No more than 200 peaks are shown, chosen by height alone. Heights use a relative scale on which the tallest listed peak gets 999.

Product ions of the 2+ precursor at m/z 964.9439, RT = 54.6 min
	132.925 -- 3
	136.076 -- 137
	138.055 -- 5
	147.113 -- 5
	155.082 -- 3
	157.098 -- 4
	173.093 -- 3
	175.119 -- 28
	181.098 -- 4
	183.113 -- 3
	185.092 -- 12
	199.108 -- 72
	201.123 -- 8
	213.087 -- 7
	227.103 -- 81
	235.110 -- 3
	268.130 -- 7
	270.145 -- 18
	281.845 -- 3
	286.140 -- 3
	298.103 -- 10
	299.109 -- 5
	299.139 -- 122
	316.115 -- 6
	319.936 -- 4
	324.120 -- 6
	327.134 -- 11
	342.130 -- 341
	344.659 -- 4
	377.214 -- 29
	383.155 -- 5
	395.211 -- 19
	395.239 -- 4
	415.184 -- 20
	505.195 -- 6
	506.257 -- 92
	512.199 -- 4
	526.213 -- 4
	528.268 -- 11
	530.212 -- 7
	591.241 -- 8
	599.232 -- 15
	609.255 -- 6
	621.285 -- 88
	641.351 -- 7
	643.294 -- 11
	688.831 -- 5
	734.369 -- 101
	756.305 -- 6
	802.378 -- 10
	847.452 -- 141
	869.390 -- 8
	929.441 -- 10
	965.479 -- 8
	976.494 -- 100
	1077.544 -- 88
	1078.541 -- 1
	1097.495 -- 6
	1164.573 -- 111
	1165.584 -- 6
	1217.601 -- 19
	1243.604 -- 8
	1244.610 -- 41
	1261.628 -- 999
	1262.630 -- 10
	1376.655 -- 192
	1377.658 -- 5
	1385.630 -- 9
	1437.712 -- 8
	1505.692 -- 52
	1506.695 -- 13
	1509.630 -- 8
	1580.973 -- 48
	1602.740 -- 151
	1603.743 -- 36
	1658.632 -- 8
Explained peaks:
136.076 immonium Y
157.098 int. PS-CO
175.119 y1+
185.092 int. PS
199.108 int. PE-CO
213.087 int. DP
227.103 int. PE
268.130 int. PST-H2O
286.140 int. PST
299.139 a2+
324.120 int. PED-H2O
327.134 b2+
342.130 int. PED
377.214 y3+
415.184 int. PSTE
505.195 int. YPED
506.257 y4+
526.213 int. PEDPS
528.268 int. PSTEL
621.285 y5+
641.351 int. PSTELI
688.831 y12++
734.369 y6+
847.452 y7+
976.494 y8+
1077.544 y9+
1078.541 y9+ isotope
1164.573 y10+
1165.584 y10+ isotope
1244.610 y11-NH3+
1261.628 y11+
1262.630 y11+ isotope
1376.655 y12+
1377.658 y12+ isotope
1505.692 y13+
1506.695 y13+ isotope
1602.740 y14+
1603.743 y14+ isotope
Sequence: YYPEDPSTELIDETTR (confidence 0.99)
Error: +2.3 ppm | Backbone bonds with an ion: 13 of 15 | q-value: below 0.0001 | Species: Schistosoma mansoni | Measured neutral mass: 1927.873 Da | Order not shown by the fragments: none

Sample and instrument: The sample analysed here came from Schistosoma mansoni. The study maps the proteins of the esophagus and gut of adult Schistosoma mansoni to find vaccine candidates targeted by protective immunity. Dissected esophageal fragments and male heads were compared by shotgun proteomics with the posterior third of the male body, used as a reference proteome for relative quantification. For digestion, trypsin was used.